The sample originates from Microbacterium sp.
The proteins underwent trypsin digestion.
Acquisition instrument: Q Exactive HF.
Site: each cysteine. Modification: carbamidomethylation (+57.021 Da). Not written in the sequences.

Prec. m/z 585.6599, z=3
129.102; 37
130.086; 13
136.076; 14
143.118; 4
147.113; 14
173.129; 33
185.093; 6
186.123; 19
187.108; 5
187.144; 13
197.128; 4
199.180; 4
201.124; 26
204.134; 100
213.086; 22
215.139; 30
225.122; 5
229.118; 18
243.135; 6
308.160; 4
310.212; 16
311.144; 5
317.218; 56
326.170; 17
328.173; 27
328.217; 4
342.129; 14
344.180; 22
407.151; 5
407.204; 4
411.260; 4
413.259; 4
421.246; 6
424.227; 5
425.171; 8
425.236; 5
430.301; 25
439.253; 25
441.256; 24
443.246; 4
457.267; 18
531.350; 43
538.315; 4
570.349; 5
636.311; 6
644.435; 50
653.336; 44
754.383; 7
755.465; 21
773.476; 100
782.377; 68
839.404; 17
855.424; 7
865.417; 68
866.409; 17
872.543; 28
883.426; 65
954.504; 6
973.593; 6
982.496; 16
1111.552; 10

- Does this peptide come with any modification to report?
  Modifications to report: none.

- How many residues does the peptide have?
  16 residues.

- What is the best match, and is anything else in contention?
  NGRIPDETVELTLIGK
Confidence: very strong
Other candidates: n/a

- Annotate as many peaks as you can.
  * 129.102 = y1-H2O+
* 130.086 = y1-NH3+
* 147.113 = y1+
* 173.129 = internal TV-CO
* 185.093 = internal PD-CO
* 186.123 = y2-H2O+
* 187.108 = y2-NH3+
* 187.144 = internal LT-CO
* 197.128 = internal LT-H2O
* 201.124 = internal TV
* 204.134 = y2+
* 213.086 = internal PD
* 215.139 = internal LT
* 225.122 = internal EL-H2O
* 229.118 = internal VE
* 243.135 = internal EL
* 311.144 = b3-NH3+
* 317.218 = y3+
* 326.170 = internal IPD
* 328.173 = b3+
* 342.129 = internal PDE
* 344.180 = internal ELT
* 413.259 = a4+
* 424.227 = b4-NH3+
* 430.301 = y4+
* 441.256 = b4+
* 457.267 = internal ELTL
* 531.350 = y5+
* 538.315 = b5+
* 636.311 = b6-NH3+
* 644.435 = y6+
* 653.336 = b6+
* 754.383 = a7+
* 755.465 = y7-H2O+
* 773.476 = y7+
* 782.377 = b7+
* 865.417 = b8-H2O+
* 872.543 = y8+
* 883.426 = b8+
* 954.504 = a9+
* 973.593 = y9+
* 982.496 = b9+

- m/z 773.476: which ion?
  The peak at m/z 773.476 comes from y7+, that is, the last 7 residues (ELTLIGK), charge 1+.

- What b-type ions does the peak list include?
  b3, b4, b5, b6, b7, b8 and b9.

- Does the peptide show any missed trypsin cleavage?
  missed=1; after R3.

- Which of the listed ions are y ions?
  y1, y2, y3, y4, y5, y6, y7, y8 and y9.